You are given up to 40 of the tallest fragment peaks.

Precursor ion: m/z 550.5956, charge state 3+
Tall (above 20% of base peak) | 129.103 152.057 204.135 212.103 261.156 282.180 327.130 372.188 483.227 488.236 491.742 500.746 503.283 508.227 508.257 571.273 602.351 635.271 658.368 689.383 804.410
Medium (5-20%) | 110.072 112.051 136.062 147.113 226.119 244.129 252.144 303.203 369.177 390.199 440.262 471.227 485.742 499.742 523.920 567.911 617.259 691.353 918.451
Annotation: 147.113 is y1; 261.156 is y2; 390.199 is y3; 503.283 is y4; 252.144 is y4^2; 602.351 is y5; 689.383 is y6; 804.410 is y7; 918.451 is y8; 508.257 is y9^2; 488.236 is b4; 635.271 is b5; 129.103 is y1-H2O; 244.129 is y2-NH3; 372.188 is y3-H2O; 499.742 is y9-NH3^2; 571.273 is b5-CH4SO; 617.259 is b5-H2O; 212.103 is internal-PN; 327.130 is internal-PND
Rank 1: KTEEM(ox)PNDSVLENK
Confidence: very high, 99%
Mods: oxidation on M5
Molecular formula: C67H112N18O28S
Precursor mass error: +2.2 ppm
From protein: Nuclear autoantigenic sperm protein (NASP, P49321)
Residues: 489-502
Organism: Homo sapiens
Neutral mass: 1648.765 Da
Residues whose order the peaks leave open: K1-E4

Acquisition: organism=Homo sapiens. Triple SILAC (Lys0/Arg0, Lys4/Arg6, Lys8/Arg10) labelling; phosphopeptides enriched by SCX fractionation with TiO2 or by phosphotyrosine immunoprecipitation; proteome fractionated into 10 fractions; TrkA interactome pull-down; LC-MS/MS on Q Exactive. The sample: strain: SH-SY5Y; material: cells; genotype: tetracycline-inducible TrkA expression, induced; treatment: NGF with and without cycloheximide, unstimulated control (SILAC mix); method: Q Exactive, triple SILAC labelling; extract: phosphopeptides, SCX fractionation and TiO2 enrichment; silac time points: 0 min, 120 min, 120 min with cycloheximide; fraction: SCX S07_S08. The spectra were recorded with HCD fragmentation.